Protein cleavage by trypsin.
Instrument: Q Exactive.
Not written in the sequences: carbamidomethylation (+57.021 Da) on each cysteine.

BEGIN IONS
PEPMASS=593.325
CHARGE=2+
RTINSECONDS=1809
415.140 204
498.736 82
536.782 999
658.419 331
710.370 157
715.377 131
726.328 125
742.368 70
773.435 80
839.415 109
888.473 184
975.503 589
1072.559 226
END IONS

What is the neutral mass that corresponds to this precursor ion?
The neutral mass is 1184.635 Da, from (m/z − 1.00728) × 2.

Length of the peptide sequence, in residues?
A total of 11 residues.

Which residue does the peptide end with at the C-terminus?
K = lysine.

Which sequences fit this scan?
IPSDDPTLISK
Estimated confidence: firm

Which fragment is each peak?
536.782	y10^2
975.503	y9
658.419	y6
1072.559	y10
888.473	y8
726.328	b7
839.415	b8
773.435	y7

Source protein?
ATP-dependent zinc metalloprotease FTSH 2, chloroplastic (FTSH2, O80860), residues 523 to 533 (other genes whose proteins hold it: 5).